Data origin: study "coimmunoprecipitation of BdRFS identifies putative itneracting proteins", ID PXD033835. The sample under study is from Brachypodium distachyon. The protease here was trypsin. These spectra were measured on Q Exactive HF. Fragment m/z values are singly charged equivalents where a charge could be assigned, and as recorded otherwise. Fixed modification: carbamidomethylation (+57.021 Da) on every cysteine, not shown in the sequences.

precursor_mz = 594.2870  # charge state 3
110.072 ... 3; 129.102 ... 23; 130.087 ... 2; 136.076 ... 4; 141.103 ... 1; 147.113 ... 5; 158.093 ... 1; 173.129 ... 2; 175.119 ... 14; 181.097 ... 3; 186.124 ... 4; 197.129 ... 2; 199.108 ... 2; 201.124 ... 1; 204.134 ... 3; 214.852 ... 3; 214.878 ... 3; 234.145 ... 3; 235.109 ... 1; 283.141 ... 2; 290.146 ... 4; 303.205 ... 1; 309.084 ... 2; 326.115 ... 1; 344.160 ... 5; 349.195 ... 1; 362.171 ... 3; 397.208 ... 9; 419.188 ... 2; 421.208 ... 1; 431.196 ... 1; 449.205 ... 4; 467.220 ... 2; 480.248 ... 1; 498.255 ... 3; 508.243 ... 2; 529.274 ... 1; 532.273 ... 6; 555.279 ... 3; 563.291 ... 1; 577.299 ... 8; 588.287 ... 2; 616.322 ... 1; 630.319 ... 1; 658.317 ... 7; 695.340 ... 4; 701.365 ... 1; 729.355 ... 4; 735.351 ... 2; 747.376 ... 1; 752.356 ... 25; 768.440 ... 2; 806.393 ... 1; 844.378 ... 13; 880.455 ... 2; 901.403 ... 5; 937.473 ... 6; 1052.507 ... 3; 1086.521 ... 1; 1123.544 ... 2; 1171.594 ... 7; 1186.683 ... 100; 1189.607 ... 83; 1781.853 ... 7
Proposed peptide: VGRDTEAN[Deamidated]GKGYLEDR
Confidence: 99%
PTMs: deamidation on N8
Calculated monoisotopic mass: 1779.8388 Da
Error: +0.2 ppm
Bond coverage: 11 of 15
Neutral mass: 1779.839 Da
Order not fixed by the main ion series: V1-T5
Peak identities:
752.356	y(6)
129.102	a(2)
175.119	y(1)
844.378	b(8)
658.317	b(6)
937.473	y(8)
532.273	y(4)
901.403	b(9)
729.355	b(7)
290.146	y(2)
695.340	y(5)
136.076	immonium Y
1052.507	y(9)
419.188	y(3)
880.455	y(7)
1123.544	y(10)
588.287	parent-H2O+++
529.274	b(5)
158.093	y(1)-NH3
1086.521	b(11)
630.319	a(6)